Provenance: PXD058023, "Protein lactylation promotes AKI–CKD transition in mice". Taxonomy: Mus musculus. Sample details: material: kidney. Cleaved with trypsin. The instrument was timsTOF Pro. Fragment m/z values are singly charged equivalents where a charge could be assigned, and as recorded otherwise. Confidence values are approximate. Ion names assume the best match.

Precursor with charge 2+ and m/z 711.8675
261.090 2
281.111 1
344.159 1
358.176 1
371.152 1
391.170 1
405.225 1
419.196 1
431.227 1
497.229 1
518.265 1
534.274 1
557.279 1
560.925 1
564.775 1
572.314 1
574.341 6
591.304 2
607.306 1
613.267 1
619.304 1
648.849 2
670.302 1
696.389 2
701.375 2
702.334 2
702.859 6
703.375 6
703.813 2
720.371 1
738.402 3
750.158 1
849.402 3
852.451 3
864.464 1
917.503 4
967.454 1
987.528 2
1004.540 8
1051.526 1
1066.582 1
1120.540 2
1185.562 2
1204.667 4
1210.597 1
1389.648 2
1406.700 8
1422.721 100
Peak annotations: {"y5": 574.341, "y6": 703.375, "y7": 917.503, "y8": 1004.540, "y10": 1204.667, "b4": 419.196, "b6": 720.371, "b7": 849.402, "b10": 1120.540, "y8-NH3": 987.528, "parent-H2O²⁺": 702.859, "parent": 1422.721}
Interpretation: MSSLSK(hib)EGLTQR
ID confidence: 90%
Modified residues: hydroxyisobutyrylation on K6
Molecular formula: C58H103N17O22S
Precursor error: +1.4 ppm
Share of listed intensity explained: 71%
Bonds covered: 6 of 11
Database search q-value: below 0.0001
Taxon: Mus musculus
Order taken from the database: M1-S2, S3-L4, G8-T10, Q11-R12